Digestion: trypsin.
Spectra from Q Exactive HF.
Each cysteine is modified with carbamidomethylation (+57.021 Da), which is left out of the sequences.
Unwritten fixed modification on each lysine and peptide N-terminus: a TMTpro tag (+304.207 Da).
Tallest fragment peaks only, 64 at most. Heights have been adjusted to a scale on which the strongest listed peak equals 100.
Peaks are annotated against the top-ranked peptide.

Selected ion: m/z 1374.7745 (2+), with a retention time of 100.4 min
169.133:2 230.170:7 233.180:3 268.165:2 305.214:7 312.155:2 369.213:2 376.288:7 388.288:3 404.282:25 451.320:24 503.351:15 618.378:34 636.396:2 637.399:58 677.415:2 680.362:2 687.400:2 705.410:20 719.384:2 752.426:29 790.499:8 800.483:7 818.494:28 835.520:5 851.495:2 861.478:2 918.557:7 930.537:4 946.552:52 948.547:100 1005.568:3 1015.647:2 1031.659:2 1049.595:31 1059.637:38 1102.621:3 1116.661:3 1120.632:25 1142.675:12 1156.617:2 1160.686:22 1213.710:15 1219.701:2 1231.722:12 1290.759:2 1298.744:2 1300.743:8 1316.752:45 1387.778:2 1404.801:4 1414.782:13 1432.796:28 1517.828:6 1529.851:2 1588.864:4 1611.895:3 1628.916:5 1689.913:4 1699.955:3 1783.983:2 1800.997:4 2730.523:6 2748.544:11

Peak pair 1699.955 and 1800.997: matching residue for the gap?
Taking the difference yields 101.042, in agreement with threonine (T), residue mass 101.048.

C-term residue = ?
Lysine (K)

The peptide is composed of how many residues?
Residue count: 20.

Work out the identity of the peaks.
int(PVA) (268.165); whole tag (305.214); int(PVD) (312.155); int(PVAT) (369.213); a1 (376.288); b1 (404.282); y1 (451.320); b2 (503.351); b3 (618.378); y2 (637.399); a4 (677.415); b4-H2O (687.400); b4 (705.410); y3 (752.426); a5 (790.499); b5-H2O (800.483); b5 (818.494); y4 (851.495); a6 (918.557); y5-H2O (930.537); b6 (946.552); y5 (948.547); y6 (1049.595); b7 (1059.637); y7-H2O (1102.621); y7 (1120.632); b8-H2O (1142.675); b8 (1160.686); b9-H2O (1213.710); y8 (1219.701); b9 (1231.722); y9-H2O (1298.744); b10-H2O (1300.743); y9 (1316.752); a11 (1404.801); b11-H2O (1414.782); b11 (1432.796); y11 (1517.828); b12 (1529.851); y12 (1588.864); b13-NH3 (1611.895); b13 (1628.916); y13 (1689.913); b14 (1699.955); b15-NH3 (1783.983); b15 (1800.997); parent (2748.544)

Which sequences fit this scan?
{"VVDSLQLTASNPVATPVDWK": 0.99}

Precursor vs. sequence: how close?
Error -0.4 ppm vs. calculated m/z 1374.7750.

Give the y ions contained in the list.
y1, y2, y3, y4, y5, y6, y7, y8, y9, y11, y12 and y13.